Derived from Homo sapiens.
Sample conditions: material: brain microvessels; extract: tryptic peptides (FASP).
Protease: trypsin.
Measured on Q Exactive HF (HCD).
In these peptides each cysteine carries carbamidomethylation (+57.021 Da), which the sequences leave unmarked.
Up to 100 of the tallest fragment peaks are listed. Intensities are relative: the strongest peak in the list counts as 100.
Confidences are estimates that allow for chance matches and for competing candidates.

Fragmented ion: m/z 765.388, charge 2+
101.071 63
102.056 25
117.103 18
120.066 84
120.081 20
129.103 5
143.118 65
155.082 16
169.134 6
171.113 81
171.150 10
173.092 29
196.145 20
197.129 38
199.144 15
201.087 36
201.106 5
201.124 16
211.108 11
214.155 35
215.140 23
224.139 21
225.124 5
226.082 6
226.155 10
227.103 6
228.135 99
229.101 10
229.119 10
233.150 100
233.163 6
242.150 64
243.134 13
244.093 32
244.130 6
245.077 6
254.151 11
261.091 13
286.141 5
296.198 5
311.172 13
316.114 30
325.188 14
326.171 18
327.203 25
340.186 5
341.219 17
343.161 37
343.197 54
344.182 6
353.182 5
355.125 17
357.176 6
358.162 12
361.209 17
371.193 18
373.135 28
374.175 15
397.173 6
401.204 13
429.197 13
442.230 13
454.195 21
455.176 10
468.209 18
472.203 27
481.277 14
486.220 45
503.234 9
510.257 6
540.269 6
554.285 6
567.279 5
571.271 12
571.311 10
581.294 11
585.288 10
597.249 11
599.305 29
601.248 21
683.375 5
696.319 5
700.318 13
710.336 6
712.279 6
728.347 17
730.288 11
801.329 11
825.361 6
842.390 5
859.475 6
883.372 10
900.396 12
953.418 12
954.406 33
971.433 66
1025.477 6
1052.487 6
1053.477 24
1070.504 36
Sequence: GLAEDIENEVVQIT 99%
Modified residues: none
Elemental formula: C65H108N16O26
Theoretical neutral mass: 1528.7621 Da
Backbone bonds with an ion: 12 of 13
Organism: Homo sapiens
Specificity: one end was not made by the enzyme
Order not shown by the fragments: G1-L2
Explained peaks:
101.071,imm(Q)
102.056,y(1)-H2O
120.066,y(1)
143.118,a(2)
171.113,b(2)
171.150,int VV-CO
173.092,int AE-CO
199.144,int VV
201.087,int AE
201.124,int DI-CO
214.155,a(3)
215.140,y(2)-H2O
224.139,b(3)-H2O
225.124,int IE-H2O
226.082,int EN-H2O
228.135,int VQ
229.119,int DI
233.150,y(2)
242.150,b(3)
243.134,int IE
244.093,int EN
245.077,int ED
316.114,int AED
327.203,int VVQ
341.219,int VQI
343.161,int NEV
343.197,y(3)-H2O
344.182,y(3)-NH3
353.182,b(4)-H2O
355.125,int ENE-H2O
357.176,int IEN
358.162,int EDI
361.209,y(3)
371.193,b(4)
373.135,int ENE
429.197,int LAED
442.230,int NEVV
468.209,b(5)-H2O
472.203,int DIEN
486.220,b(5)
571.311,a(6)
581.294,b(6)-H2O
599.305,b(6)
710.336,b(7)-H2O
728.347,b(7)
825.361,b(8)-NH3
842.390,b(8)
953.418,b(9)-H2O
954.406,b(9)-NH3
971.433,b(9)
1052.487,b(10)-H2O
1053.477,b(10)-NH3
1070.504,b(10)